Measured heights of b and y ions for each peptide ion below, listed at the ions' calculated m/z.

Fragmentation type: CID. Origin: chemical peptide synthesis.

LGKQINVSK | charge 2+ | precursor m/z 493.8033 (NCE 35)
147.11;0.035 <y1>
171.11;0.035 <b2>
234.14;0.193 <y2>
299.21;0.140 <b3>
333.21;0.088 <y3>
408.75;0.860 <y7++>
420.75;0.053 <b8++>
427.27;0.263 <b4>
437.26;1.000 <y8++>
447.26;0.298 <y4>
540.35;0.158 <b5>
560.34;0.456 <y5>
654.39;0.070 <b6>
688.40;0.807 <y6>
753.46;0.263 <b7>
816.49;0.070 <y7>
840.49;0.211 <b8>
873.52;0.105 <y8>

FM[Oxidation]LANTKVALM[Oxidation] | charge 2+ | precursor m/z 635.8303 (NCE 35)
279.14;0.330 <y2>
289.17;0.020 <y5++>
295.11;0.360 <b2>
350.17;0.090 <y3>
408.20;0.310 <b3>
411.71;0.010 <b7++>
432.24;0.010 <y8++>
449.24;0.100 <y4>
461.25;0.030 <b8++>
479.23;0.230 <b4>
488.78;0.070 <y9++>
496.77;0.040 <b9++>
553.31;0.110 <b10++>
562.30;0.130 <y10++>
577.34;0.240 <y5>
593.28;0.140 <b5>
678.39;0.260 <y6>
694.32;0.090 <b6>
792.43;0.610 <y7>
822.42;0.100 <b7>
863.47;0.630 <y8>
921.49;0.250 <b8>
976.55;1.000 <y9>
992.52;0.580 <b9>
1105.61;0.600 <b10>

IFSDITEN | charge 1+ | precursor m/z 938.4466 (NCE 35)
363.15;0.040 <y3>
463.22;0.190 <b4>
476.24;0.050 <y4>
576.30;0.390 <b5>
591.26;0.030 <y5>
677.35;0.170 <b6>
678.29;0.130 <y6>
806.39;1.000 <b7>
825.36;0.030 <y7>

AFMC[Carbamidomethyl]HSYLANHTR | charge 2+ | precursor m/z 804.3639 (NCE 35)
276.17;0.050 <y2>
350.15;0.050 <b3>
367.64;0.050 <b6++>
413.23;0.120 <y3>
481.25;0.020 <y8++>
510.18;0.070 <b4>
527.27;0.300 <y4>
541.23;0.160 <b9++>
549.78;0.120 <y9++>
598.31;0.550 <y5>
629.79;0.340 <y10++>
647.24;0.250 <b5>
666.78;0.020 <b11++>
695.31;0.580 <y11++>
711.39;0.480 <y6>
717.31;0.050 <b12++>
734.27;0.260 <b6>
768.85;0.410 <y12++>
874.45;0.540 <y7>
897.34;0.210 <b7>
961.48;1.000 <y8>
1010.42;0.310 <b8>
1081.46;0.320 <b9>
1098.54;0.660 <y9>
1195.50;0.150 <b10>
1258.57;0.180 <y10>
1332.56;0.110 <b11>
1389.61;0.060 <y11>
1433.61;0.050 <b12>

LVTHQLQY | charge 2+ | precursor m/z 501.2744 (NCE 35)
182.08;0.420 <y1>
213.16;0.090 <b2>
310.14;0.160 <y2>
346.71;0.030 <b6++>
410.74;0.970 <b7++>
423.22;0.040 <y3>
451.27;0.030 <b4>
551.28;0.030 <y4>
579.32;0.060 <b5>
688.34;0.020 <y5>
692.41;0.430 <b6>
789.39;0.190 <y6>
820.47;1.000 <b7>

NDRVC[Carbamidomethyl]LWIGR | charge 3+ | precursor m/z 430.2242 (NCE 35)
173.12;0.080 <y3++>
175.12;0.050 <y1>
230.08;0.050 <b2>
232.14;0.380 <y2>
243.13;0.040 <b4++>
266.16;0.310 <y4++>
323.14;0.370 <b5++>
345.22;1.000 <y3>
379.68;0.580 <b6++>
386.18;0.150 <b3>
402.71;0.140 <y6++>
452.25;0.040 <y7++>
472.72;0.650 <b7++>
485.25;0.110 <b4>
529.27;0.370 <b8++>
530.30;0.320 <y8++>
531.30;0.870 <y4>
557.78;0.040 <b9++>
587.81;0.220 <y9++>
644.39;0.240 <y5>
645.28;0.260 <b5>
758.36;0.230 <b6>
804.42;0.060 <y6>
944.44;0.040 <b7>

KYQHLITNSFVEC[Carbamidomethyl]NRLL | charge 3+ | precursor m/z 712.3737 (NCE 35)
245.19;0.029 <y2>
335.69;0.014 <b5++>
338.18;0.014 <y5++>
392.23;0.058 <b6++>
401.29;0.029 <y3>
402.71;0.029 <y6++>
442.75;0.058 <b7++>
452.24;0.058 <y7++>
499.77;0.087 <b8++>
515.33;0.159 <y4>
525.77;0.072 <y8++>
543.29;0.174 <b9++>
557.28;0.072 <b4>
569.29;0.029 <y9++>
616.82;0.681 <b10++>
626.31;0.029 <y10++>
666.36;1.000 <b11++>
670.37;0.174 <b5>
675.36;0.362 <y5>
676.84;0.203 <y11++>
730.88;0.261 <b12++>
733.38;0.029 <y12++>
783.45;0.145 <b6>
789.92;0.029 <y13++>
804.40;0.710 <y6>
810.90;0.188 <b13++>
858.45;0.072 <y14++>
867.92;0.058 <b14++>
884.50;0.043 <b7>
903.47;0.594 <y7>
945.97;0.551 <b15++>
998.54;0.029 <b8>
1002.51;0.290 <b16++>
1004.01;0.101 <y16++>
1050.54;0.101 <y8>
1085.57;0.014 <b9>
1137.57;0.043 <y9>
1232.64;0.072 <b10>
1251.61;0.014 <y10>
1331.71;0.029 <b11>
1352.66;0.043 <y11>

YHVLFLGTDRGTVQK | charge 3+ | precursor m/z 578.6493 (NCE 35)
301.13;0.280 <b2>
344.71;0.020 <y6++>
400.20;0.150 <b3>
481.26;0.030 <y9++>
513.28;0.020 <b4>
537.80;0.040 <y10++>
611.33;0.100 <y11++>
660.35;0.010 <b5>
667.88;0.430 <y12++>
680.85;0.080 <b12++>
688.41;0.020 <y6>
717.41;1.000 <y13++>
730.39;0.020 <b13++>
773.43;0.020 <b6>
785.94;0.020 <y14++>
794.42;0.070 <b14++>
803.44;0.020 <y7>

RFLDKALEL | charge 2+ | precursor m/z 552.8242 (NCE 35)
261.14;0.094 <y2>
304.18;0.062 <b2>
330.70;0.010 <b5++>
366.21;0.094 <b6++>
374.23;0.062 <y3>
401.24;0.010 <y7++>
417.26;0.312 <b3>
422.76;0.406 <b7++>
445.27;0.021 <y4>
474.77;0.021 <y8++>
487.28;1.000 <b8++>
532.29;0.896 <b4>
573.36;0.260 <y5>
660.38;0.406 <b5>
688.39;0.042 <y6>
731.42;0.427 <b6>
801.47;0.010 <y7>
844.50;0.896 <b7>
948.54;0.042 <y8>
973.55;0.042 <b8>

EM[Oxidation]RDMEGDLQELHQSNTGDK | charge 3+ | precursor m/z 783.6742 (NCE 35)
319.16;0.087 <y3>
420.21;0.087 <y4>
443.70;0.348 <y8++>
490.68;0.130 <b8++>
500.25;0.174 <y9++>
534.25;0.130 <y5>
547.22;0.043 <b9++>
548.21;0.130 <b4>
564.77;0.087 <y10++>
611.25;0.174 <b10++>
621.28;0.609 <y6>
628.80;0.130 <y11++>
675.77;0.217 <b11++>
679.25;0.087 <b5>
685.34;1.000 <y12++>
732.31;0.391 <b12++>
742.85;0.217 <y13++>
749.34;0.522 <y7>
771.36;0.522 <y14++>
800.84;0.174 <b13++>
808.30;0.087 <b6>
864.87;0.217 <b14++>
865.32;0.174 <b7>
886.40;0.826 <y8>
901.40;0.087 <y16++>
908.39;0.130 <b15++>
965.41;0.174 <b16++>
980.34;0.696 <b8>
999.49;0.130 <y9>
1036.97;0.087 <y18++>
1044.44;0.130 <b18++>
1093.43;0.435 <b9>
1101.95;0.261 <b19++>
1110.49;0.087 <y19++>
1128.53;0.217 <y10>
1221.49;0.087 <b10>
1256.59;0.043 <y11>
1350.53;0.130 <b11>
1463.61;0.130 <b12>

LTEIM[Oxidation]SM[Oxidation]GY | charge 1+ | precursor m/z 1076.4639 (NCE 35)
344.18;0.077 <b3>
386.14;0.110 <y3>
457.27;0.077 <b4>
473.17;0.396 <y4>
604.30;0.561 <b5>
620.21;1.000 <y5>
691.33;0.209 <b6>
733.29;0.670 <y6>
838.37;0.846 <b7>
862.33;0.231 <y7>
895.39;0.549 <b8>
963.38;0.055 <y8>